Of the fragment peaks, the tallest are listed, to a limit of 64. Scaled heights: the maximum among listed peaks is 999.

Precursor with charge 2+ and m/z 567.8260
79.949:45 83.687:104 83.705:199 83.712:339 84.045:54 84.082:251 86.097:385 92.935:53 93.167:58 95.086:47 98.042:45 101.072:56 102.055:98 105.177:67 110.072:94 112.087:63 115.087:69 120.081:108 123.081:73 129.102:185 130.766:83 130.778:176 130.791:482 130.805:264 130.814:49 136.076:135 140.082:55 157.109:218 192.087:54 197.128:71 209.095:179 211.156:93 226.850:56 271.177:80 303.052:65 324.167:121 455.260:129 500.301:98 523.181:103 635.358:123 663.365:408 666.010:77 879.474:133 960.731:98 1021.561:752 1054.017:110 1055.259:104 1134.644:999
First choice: RVMLYPSRI
Match confidence: strong
Chemical formula: C51H87N15O12S; Calculated mass: 1133.6379 Da; Mass error: -0.4 ppm; Matched intensity: 33%; Bonds covered: 3 of 8; Protein: Large ribosomal subunit protein eL33 (RPL35A, P18077); Residues: 102-110
Peak labels:
mz,ion
1134.64,prec
663.37,b5
86.10,imm. L/I
136.08,imm. Y
879.47,y7
455.26,y4-17
635.36,y5
500.30,b4
271.18,y2-17
112.09,imm. R-17

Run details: Source species: Homo sapiens. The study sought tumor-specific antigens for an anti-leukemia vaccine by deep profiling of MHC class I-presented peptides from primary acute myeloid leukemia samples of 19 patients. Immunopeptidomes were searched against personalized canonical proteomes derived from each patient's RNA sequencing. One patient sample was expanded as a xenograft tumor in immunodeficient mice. Sample details: material: leukemic blasts; clinical group: acute myeloid leukemia; extract: MHC class I peptides. Digestion: none; peptides measured without protease treatment. Spectrometer: Q Exactive HF.